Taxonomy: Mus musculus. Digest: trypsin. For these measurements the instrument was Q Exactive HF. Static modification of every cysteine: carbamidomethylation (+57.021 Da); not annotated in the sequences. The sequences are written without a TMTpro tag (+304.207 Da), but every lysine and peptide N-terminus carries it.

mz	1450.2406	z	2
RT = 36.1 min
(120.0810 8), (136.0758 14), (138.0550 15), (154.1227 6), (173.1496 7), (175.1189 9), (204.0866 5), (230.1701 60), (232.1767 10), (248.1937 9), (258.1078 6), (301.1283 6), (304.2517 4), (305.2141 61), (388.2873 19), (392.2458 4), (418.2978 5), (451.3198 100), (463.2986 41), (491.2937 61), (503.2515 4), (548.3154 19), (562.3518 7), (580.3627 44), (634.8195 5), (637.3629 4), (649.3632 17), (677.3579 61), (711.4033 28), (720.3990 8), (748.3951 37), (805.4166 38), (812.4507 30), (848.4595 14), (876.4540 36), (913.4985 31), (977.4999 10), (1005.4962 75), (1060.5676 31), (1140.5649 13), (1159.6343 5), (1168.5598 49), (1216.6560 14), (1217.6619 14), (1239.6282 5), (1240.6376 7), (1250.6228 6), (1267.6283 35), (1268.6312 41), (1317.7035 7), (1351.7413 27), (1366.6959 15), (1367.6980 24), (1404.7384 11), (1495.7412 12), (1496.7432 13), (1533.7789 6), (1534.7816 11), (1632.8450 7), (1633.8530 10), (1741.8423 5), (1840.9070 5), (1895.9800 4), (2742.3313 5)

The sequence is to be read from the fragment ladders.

Given a precursor m/z of 1450.2406 and a charge of 2+, the neutral mass equals 2898.467 Da.

The y ions, taken from the C-terminus, build up from water plus a proton (19.018):
y1 451.3198: +432.3020 = K(+304.21)
y2 580.3627: +129.0429 = E
y3 711.4033: +131.0406 = M
y4 812.4507: +101.0474 = T
y5 913.4985: +101.0478 = T
y6 1060.5676: +147.0691 = F
y7 1159.6343: +99.0667 = V
y8 1216.6560: +57.0217 = G
y9 1317.7035: +101.0475 = T
y10 1404.7384: +87.0349 = S
y11 1533.7789: +129.0405 = E
y12 1632.8450: +99.0661 = V
Between the last y ion and the whole peptide (MH+): 1266.63 = a gap, left open

b ladder (N-terminus first), start = proton (1.007):
b1 491.2937: +490.2864 = W with the terminal +304.21
b2 548.3154: +57.0217 = G
b3 677.3579: +129.0425 = E
b4 748.3951: +71.0372 = A
b5 805.4166: +57.0215 = G
b6 876.4540: +71.0374 = A
b7 1005.4962: +129.0422 = E
b8 1168.5598: +163.0636 = Y
b9 1267.6283: +99.0685 = V
b10 1366.6959: +99.0676 = V
b11 1495.7412: +129.0453 = E

The assignment is WGEAGAEYVVESTGVFTTMEK, and calculation gives its mass as 2898.461 Da.

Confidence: secure
Peak assignments:
immonium F: 120.0810
immonium Y: 136.0758
int GEA: 258.1078
intact tag: 305.2141
y1+: 451.3198
a1+: 463.2986
b1+: 491.2937
b2+: 548.3154
y2-H2O+: 562.3518
y2+: 580.3627
a3+: 649.3632
b3+: 677.3579
y3+: 711.4033
a4+: 720.3990
b4+: 748.3951
b5+: 805.4166
y4+: 812.4507
a6+: 848.4595
b6+: 876.4540
y5+: 913.4985
a7+: 977.4999
b7+: 1005.4962
y6+: 1060.5676
a8+: 1140.5649
y7+: 1159.6343
b8+: 1168.5598
y8+: 1216.6560
y8+ isotope: 1217.6619
a9+: 1239.6282
a9+ isotope: 1240.6376
b9+: 1267.6283
b9+ isotope: 1268.6312
y9+: 1317.7035
b10+: 1366.6959
b10+ isotope: 1367.6980
y10+: 1404.7384
b11+: 1495.7412
b11+ isotope: 1496.7432
y11+: 1533.7789
y12+: 1632.8450
y12+ isotope: 1633.8530